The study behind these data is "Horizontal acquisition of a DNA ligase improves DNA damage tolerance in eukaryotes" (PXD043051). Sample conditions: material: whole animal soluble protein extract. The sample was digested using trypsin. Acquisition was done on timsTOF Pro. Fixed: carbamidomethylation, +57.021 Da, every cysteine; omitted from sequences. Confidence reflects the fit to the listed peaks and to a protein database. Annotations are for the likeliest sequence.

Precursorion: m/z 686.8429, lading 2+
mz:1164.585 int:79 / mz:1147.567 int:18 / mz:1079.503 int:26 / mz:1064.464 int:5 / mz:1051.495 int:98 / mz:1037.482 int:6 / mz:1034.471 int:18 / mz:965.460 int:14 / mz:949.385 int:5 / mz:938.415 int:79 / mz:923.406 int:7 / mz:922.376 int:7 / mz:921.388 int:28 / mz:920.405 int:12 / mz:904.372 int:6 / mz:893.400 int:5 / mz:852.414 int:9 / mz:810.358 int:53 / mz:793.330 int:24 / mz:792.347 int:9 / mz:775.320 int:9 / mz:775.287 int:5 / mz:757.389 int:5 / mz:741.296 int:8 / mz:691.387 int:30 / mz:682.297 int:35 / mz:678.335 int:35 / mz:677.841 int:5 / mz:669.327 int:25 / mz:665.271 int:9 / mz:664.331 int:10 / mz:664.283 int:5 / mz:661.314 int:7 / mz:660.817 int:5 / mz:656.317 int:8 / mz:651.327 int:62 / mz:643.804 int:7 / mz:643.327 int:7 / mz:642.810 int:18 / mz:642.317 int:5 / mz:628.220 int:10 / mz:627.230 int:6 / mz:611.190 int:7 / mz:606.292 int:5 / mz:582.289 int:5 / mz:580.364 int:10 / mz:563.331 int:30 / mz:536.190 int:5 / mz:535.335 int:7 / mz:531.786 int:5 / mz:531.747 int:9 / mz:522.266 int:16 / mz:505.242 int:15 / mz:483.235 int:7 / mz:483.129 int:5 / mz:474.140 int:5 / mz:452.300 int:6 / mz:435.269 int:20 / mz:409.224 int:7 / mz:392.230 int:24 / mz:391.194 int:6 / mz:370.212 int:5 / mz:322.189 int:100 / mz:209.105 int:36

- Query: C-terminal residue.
  K, lysine.

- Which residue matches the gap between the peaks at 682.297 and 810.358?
  Subtraction gives 128.061, which matches the residue mass of glutamine (Q) (128.059).

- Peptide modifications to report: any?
  No, none to report.

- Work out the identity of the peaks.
  209.105 b2+; 322.189 b3+; 370.212 internal LQQ; 391.194 y3-NH3+; 435.269 b4+; 483.235 b8++; 505.242 y4-NH3+; 522.266 y4+; 531.747 b9-NH3++; 535.335 a5+; 536.190 internal CNNF; 563.331 b5+; 642.810 y10-NH3++; 651.327 y10++; 665.271 y5-NH3+; 677.841 precursor-H2O++; 678.335 precursor-NH3++; 682.297 y5+; 691.387 b6+; 793.330 y6-NH3+; 810.358 y6+; 921.388 y7-NH3+; 938.415 y7+; 965.460 b8+; 1034.471 y8-NH3+; 1051.495 y8+; 1079.503 b9+; 1147.567 y9-NH3+; 1164.585 y9+

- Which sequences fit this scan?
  {"AHLLQQCNNFK": 0.99}

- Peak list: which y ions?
  y4, y5, y6, y7, y8, y9 and y10.

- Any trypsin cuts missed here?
  Zero missed sites.